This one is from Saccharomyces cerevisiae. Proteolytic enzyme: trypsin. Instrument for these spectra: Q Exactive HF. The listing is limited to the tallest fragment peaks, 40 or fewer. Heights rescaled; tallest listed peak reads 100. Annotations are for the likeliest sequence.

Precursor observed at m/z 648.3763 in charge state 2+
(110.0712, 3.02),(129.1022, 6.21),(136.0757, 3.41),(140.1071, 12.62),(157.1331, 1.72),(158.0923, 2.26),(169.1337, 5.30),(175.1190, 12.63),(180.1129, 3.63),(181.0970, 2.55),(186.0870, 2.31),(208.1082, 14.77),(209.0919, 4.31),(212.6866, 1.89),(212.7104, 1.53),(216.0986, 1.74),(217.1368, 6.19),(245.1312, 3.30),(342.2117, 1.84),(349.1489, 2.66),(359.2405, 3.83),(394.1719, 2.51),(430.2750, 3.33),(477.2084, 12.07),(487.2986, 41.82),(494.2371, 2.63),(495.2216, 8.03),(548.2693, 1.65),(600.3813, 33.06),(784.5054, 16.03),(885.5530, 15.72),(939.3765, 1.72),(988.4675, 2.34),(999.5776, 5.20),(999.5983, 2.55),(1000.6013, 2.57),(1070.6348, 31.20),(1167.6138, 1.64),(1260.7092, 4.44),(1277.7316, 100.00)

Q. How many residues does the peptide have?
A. 11 residues.

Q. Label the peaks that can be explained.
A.
175.12 y1
359.24 y2
430.28 y3
487.30 y4
600.38 y5
784.51 y6
885.55 y7
999.60 y8
1070.63 y9
158.09 y1-NH3
342.21 y2-NH3
208.11 b2-H2O
209.09 b2-NH3
394.17 b4-NH3
494.24 b5-H2O
495.22 b5-NH3
186.09 internal-AN
216.10 internal-NT
1000.60 y8 isotope

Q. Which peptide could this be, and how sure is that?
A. {"QPANTK(prop)IGAK(prop)R": "90%"}

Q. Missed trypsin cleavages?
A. No, none.

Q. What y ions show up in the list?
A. y1, y2, y3, y4, y5, y6, y7, y8 and y9.